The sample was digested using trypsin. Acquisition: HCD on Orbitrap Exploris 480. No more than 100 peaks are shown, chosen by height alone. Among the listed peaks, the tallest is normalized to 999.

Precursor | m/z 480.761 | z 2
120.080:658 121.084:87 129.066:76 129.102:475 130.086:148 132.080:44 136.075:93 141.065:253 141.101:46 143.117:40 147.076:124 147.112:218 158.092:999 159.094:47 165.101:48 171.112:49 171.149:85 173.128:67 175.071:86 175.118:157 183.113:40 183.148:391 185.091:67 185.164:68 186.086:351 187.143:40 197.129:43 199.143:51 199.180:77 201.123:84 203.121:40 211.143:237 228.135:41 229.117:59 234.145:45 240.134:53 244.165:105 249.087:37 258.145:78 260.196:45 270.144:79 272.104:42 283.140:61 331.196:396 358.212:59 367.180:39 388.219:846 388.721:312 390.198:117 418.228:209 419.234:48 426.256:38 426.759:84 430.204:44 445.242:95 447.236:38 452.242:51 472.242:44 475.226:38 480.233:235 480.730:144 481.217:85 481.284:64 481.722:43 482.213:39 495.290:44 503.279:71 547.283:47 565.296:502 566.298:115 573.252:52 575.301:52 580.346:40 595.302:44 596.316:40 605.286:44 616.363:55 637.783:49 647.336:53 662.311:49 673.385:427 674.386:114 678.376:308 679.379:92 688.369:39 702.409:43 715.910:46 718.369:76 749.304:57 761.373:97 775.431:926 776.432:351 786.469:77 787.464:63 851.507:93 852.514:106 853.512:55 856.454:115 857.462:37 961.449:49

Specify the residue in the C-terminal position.
The residue is lysine (K).

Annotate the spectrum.
147.11 -> y1+ +K, 234.15 -> y2+ +S, 331.20 -> y3+ +P, 418.23 -> y4+ +S, 565.30 -> y5+ +F, 678.38 -> y6+ +L, 775.43 -> y7+ +P, 388.22 -> y7++, 186.09 -> b2+ +NA, 283.14 -> b3+ +P, 129.10 -> y1-H2O+, 130.09 -> y1-NH3+, 547.28 -> y5-H2O+, 158.09 -> a2+, 472.24 -> precursor-NH3++, 183.15 -> internal PL-CO, 185.09 -> internal SP, 211.14 -> internal PL, 358.21 -> internal PLF, 445.24 -> internal PLFS, 120.08 -> imm(F), 121.08 -> imm(F) isotope, 159.09 -> a2+ isotope, 388.72 -> y7++ isotope, 419.23 -> y4+ isotope, 566.30 -> y5+ isotope, 679.38 -> y6+ isotope, 776.43 -> y7+ isotope

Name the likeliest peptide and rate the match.
NAPLFSPSK
Conf.: firm, 99%

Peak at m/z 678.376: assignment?
The identity of the m/z 678.376 peak is y6+: the last 6 residues (LFSPSK), charge 1+.

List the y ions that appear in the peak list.
y1, y2, y3, y4, y5, y6 and y7.

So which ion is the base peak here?
The ion a2+ gives the peak at m/z 158.092; it corresponds to the first 2 residues (NA), charge 1+, minus CO.